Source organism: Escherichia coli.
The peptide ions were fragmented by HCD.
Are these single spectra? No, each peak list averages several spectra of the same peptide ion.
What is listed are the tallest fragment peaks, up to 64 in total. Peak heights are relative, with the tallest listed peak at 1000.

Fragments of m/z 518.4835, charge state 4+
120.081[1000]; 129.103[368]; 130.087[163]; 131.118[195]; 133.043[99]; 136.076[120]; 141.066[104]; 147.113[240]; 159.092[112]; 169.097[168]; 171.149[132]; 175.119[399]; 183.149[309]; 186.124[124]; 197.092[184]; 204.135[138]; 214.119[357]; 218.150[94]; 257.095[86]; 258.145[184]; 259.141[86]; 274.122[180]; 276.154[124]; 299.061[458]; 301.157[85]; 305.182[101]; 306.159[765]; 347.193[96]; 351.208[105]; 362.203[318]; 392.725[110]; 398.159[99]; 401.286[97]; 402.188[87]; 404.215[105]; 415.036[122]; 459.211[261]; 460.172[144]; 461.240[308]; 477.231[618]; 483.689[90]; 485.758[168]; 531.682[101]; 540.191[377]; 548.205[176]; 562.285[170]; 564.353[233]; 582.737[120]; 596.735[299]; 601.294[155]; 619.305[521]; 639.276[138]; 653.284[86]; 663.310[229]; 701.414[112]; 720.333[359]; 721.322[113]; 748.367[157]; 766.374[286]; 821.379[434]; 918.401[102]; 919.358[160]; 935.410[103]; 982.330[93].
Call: IC(+57.02)SNC(+57.02)GHHEPIFGTGGAEK (confidence 99%)
Modified residues: carbamidomethylation on C2 and carbamidomethylation on C5 | Chemical formula: C86H131N27O29S2 | Bonds covered: 12 of 18 | Protein: Iron-sulfur cluster carrier protein (mrp, P0AF08) | Protein's organism: Escherichia coli | Order not fixed by the main ion series: I1-C2, S3-H8
Peak annotations:
120.081[1000] (imm F); 129.103[368] (y1-H2O); 130.087[163] (y1-NH3); 131.118[195] (none); 133.043[99] (imm C(cam)); 136.076[120] (none); 141.066[104] (none); 147.113[240] (y1); 159.092[112] (none); 169.097[168] (none); 171.149[132] (none); 175.119[399] (none); 183.149[309] (none); 186.124[124] (none); 197.092[184] (none); 204.135[138] (none); 214.119[357] (none); 218.150[94] (none); 257.095[86] (none); 258.145[184] (y2-H2O); 259.141[86] (none); 274.122[180] (b2); 276.154[124] (y2); 299.061[458] (none); 301.157[85] (none); 305.182[101] (none); 306.159[765] (none); 347.193[96] (y3); 351.208[105] (none); 362.203[318] (none); 392.725[110] (none); 398.159[99] (b10^3+); 401.286[97] (none); 402.188[87] (none); 404.215[105] (y4); 415.036[122] (none); 459.211[261] (none); 460.172[144] (none); 461.240[308] (y5); 477.231[618] (none); 483.689[90] (b8^2+); 485.758[168] (none); 531.682[101] (none); 540.191[377] (none); 548.205[176] (b9^2+); 562.285[170] (y6); 564.353[233] (none); 582.737[120] (none); 596.735[299] (b10^2+); 601.294[155] (y7-H2O); 619.305[521] (y7); 639.276[138] (none); 653.284[86] (b11^2+); 663.310[229] (none); 701.414[112] (none); 720.333[359] (none); 721.322[113] (none); 748.367[157] (y8-H2O); 766.374[286] (y8); 821.379[434] (none); 918.401[102] (none); 919.358[160] (none); 935.410[103] (none); 982.330[93] (none).